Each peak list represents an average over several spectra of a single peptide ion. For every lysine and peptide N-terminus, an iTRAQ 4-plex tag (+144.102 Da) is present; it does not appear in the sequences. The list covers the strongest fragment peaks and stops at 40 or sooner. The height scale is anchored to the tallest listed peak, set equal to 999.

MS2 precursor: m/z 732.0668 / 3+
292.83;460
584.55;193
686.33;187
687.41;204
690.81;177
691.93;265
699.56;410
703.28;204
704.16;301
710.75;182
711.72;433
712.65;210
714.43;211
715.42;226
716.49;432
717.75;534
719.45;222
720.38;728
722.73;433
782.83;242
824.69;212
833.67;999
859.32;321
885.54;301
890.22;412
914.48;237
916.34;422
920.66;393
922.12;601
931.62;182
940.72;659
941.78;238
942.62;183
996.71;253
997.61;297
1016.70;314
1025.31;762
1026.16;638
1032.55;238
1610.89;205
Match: GITITSAATTTFWDKHR
Posterior probability: 99%
Calculated mass: 2193.1786 Da
Share of listed intensity explained: 36%
Organism: Arabidopsis thaliana
Order not fixed by the main ion series: G1-I2, S6-A7, K15-R17
Fragment annotation: 292.83 [y3++] | 584.55 [y3+] | 699.56 [y4+] | 704.16 [y10++] | 782.83 [y12++] | 824.69 [y13-H2O++] | 833.67 [y13++] | 859.32 [b8+] | 885.54 [y5+] | 890.22 [y14++] | 931.62 [y15-H2O++] | 940.72 [y15++] | 1032.55 [y6+] | 1610.89 [b14+]

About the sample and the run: The sample was prepared from Arabidopsis thaliana. The fragments were produced by CID. Expect fragment mass errors of up to 0.5 m/z.